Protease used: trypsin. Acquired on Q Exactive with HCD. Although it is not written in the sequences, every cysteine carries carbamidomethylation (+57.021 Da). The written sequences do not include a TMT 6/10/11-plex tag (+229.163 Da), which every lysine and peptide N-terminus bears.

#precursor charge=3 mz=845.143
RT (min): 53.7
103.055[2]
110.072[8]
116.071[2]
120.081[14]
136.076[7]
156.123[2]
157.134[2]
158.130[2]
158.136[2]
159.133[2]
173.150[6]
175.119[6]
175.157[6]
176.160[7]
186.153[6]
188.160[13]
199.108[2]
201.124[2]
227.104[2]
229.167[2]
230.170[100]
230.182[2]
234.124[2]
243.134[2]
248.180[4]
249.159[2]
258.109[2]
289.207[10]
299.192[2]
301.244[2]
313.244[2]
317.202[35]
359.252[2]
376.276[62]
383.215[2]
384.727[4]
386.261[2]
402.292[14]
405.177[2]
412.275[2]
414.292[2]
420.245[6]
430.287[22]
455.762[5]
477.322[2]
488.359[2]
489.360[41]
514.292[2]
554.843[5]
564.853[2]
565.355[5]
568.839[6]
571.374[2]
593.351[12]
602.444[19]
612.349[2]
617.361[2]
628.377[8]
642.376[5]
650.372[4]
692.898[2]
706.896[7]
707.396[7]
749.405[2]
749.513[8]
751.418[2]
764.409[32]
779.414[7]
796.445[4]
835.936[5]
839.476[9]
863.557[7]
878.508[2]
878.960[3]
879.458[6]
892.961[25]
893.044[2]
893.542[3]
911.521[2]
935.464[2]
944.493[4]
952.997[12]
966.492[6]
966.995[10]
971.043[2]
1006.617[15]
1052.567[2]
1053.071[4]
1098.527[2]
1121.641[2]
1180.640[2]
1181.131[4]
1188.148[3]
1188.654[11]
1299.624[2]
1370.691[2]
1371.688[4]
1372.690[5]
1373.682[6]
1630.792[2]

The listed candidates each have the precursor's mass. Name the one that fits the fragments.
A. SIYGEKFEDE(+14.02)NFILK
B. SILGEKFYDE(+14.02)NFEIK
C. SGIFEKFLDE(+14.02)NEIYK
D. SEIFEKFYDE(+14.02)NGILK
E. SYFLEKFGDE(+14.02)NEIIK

The answer is A, SIYGEKFEDE(+14.02)NFILK. Matched b and y ions by option: 21 for A, 5 for B, 2 for C, 5 for D and 5 for E.

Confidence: fairly high
What each peak is:
mz,ion
376.276,y1 +K
489.360,y2 +L
602.444,y3 +I
749.513,y4 +F
863.557,y5 +N
1006.617,y6 +E(+14.02)
1121.641,y7 +D
971.043,y12 2+
1052.567,y13 2+ +Y
317.202,b1 +S
430.287,b2 +I
593.351,b3 +Y
650.372,b4 +G
779.414,b5 +E
568.839,b6 2+ +K
642.376,b7 2+ +F
706.896,b8 2+ +E
764.409,b9 2+ +D
835.936,b10 2+ +E(+14.02)
892.961,b11 2+ +N
966.492,b12 2+ +F
359.252,y1-NH3
412.275,b2-H2O
289.207,a1
402.292,a2
565.355,a3
751.418,a5
839.476,precursor-NH3 3+
258.109,int. E(+14.02)N
405.177,int. E(+14.02)NF
707.396,int. YGEK
749.405,int. KFED
120.081,F immonium
136.076,Y immonium
230.170,tag ion
966.995,b12 2+ iso1
1053.071,y13 2+ iso1